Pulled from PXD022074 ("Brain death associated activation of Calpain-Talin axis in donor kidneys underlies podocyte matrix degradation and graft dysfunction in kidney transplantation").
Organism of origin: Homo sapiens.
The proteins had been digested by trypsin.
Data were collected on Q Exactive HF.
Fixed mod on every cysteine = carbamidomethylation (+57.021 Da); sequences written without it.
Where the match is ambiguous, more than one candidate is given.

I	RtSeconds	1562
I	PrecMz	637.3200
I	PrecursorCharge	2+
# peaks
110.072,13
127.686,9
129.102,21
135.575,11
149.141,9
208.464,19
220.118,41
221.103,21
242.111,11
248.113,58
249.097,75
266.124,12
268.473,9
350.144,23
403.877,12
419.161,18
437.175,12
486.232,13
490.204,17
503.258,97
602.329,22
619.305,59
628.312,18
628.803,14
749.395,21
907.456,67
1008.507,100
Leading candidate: QHTSAFVPSSGR (strong, 90%)
Mods: none | Molecular formula: C54H84N18O18 | Matched intensity: 68% | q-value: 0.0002 | Source protein: Probable E3 ubiquitin-protein ligase HERC4 (HERC4, Q5GLZ8) | Species: Homo sapiens | Observed mass: 1272.625 Da | Stretches of unproven order: Q1-H2, S4-A5, P8-R12
Peaks accounted for: 110.072 imm. H | 248.113 b(2)-H2O | 249.097 b(2)-NH3 | 266.124 b(2) | 350.144 b(3)-NH3 | 437.175 b(4)-NH3 | 486.232 y(5)-NH3 | 503.258 y(5) | 602.329 y(6) | 628.312 precursor-H2O 2+ | 628.803 precursor-NH3 2+ | 749.395 y(7) | 907.456 y(9) | 1008.507 y(10)